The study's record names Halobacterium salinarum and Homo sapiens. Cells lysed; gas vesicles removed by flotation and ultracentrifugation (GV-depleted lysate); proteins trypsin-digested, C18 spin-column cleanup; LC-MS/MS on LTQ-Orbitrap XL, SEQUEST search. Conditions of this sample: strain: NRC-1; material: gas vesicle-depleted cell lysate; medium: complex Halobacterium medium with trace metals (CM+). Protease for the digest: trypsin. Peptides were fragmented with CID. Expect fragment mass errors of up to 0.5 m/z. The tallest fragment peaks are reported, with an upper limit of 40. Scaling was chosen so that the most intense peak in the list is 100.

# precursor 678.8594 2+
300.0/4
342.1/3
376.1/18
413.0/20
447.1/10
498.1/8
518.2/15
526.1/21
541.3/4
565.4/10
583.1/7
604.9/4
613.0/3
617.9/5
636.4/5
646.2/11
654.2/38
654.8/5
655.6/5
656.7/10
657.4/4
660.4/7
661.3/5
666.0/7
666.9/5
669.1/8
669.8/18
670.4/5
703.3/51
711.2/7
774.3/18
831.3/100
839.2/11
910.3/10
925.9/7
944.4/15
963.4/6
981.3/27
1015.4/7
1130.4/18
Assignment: LIDALGAGQAAGGDK
Reliability: very high, 99%
PTMs: none
Formula: C57H97N17O21
Calculated monoisotopic mass: 1355.7045 Da
Precursor error: -0.2 ppm
Cleavages seen: 10 of 14
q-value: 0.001
Protein: DUF1028 family protein (VNG_2644a, A0A510N9N9)
Position in protein: 157-171
Protein's organism: Halobacterium salinarum
Precursor neutral mass: 1355.704 Da
Peak assignments: b3 at 342.1, y4 at 376.1, b4 at 413.0, y5 at 447.1, a5 at 498.1, y6 at 518.2, b5 at 526.1, b6-H2O or y13 2+ at 565.4, b6 at 583.1, b7-H2O at 636.4, y7 at 646.2, b7 at 654.2, parent-H2O 2+ at 669.8, y8 at 703.3, b8 at 711.2, y9 at 774.3, y10 at 831.3, b9 at 839.2, b10 at 910.3, y11 at 944.4, b11-H2O at 963.4, b11 at 981.3, y12 at 1015.4, y13 at 1130.4